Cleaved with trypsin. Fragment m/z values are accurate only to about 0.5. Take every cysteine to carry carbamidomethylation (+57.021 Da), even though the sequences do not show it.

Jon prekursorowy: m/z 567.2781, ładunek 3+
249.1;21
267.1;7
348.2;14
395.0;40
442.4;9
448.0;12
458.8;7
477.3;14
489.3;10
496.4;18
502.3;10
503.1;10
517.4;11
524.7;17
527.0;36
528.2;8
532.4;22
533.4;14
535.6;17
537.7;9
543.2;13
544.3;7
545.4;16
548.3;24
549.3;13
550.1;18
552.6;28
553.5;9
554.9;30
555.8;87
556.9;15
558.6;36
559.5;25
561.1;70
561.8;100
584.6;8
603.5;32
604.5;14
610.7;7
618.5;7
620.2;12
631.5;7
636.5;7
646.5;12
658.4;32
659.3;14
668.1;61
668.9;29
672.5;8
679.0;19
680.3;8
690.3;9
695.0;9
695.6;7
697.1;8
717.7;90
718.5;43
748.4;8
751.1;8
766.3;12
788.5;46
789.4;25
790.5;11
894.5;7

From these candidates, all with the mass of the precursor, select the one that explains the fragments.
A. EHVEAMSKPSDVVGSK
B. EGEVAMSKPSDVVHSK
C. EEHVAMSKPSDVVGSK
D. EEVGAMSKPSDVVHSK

Candidate A, EHVEAMSKPSDVVGSK.

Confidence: 0.99
Labelled peaks: b2-H2O (249.1); b2 (267.1); b3-H2O (348.2); y8^2+ (395.0); y9^2+ (458.8); b4-H2O (477.3); y5 (489.3); y10^2+ (502.3); b5-H2O (548.3); y12^2+ (603.5); y13^2+ (668.1); y14^2+ (717.7); b7-H2O (766.3); y8 (788.5); y8 M+1 (789.4); b8-H2O (894.5)